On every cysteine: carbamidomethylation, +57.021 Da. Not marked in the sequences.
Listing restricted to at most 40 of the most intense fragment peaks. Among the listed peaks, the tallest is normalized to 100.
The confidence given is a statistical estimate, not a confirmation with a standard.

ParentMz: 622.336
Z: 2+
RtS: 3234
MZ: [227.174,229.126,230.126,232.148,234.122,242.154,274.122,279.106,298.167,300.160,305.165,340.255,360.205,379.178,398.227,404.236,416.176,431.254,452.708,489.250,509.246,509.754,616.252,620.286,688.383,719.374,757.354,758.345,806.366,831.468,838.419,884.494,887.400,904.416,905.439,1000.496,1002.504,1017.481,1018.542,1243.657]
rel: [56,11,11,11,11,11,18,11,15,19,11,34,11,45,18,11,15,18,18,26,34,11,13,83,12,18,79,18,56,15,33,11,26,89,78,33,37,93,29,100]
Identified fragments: 360.205 is y3+ +QGR, 489.250 is y4+ +E, 620.286 is y5+ +M, 757.354 is y6+ +H, 379.178 is y6++, 904.416 is y7+ +F, 452.708 is y7++, 1017.481 is y8+ +L, 509.246 is y8++, 227.174 is b2+ +LI, 340.255 is b3+ +L, 887.400 is y7-NH3+, 416.176 is internal FHM
First choice: LILFHMEQGR (confident)
Formula: C56H90N16O14S | Monoisotopic mass: 1242.6543 Da | Explained intensity: 49% | Bonds covered: 6 of 9 | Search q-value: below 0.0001

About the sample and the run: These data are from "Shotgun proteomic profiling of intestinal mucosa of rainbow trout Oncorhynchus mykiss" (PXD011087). The origin of the sample is Oncorhynchus mykiss. Sample conditions: material: posterior intestinal mucosa; treatment: Yersinia ruckeri biotype 2 (A7959-11) bath exposure; time: 3 days post exposure; extract: FASP tryptic digest. Protease: trypsin. The instrument used was TripleTOF 5600.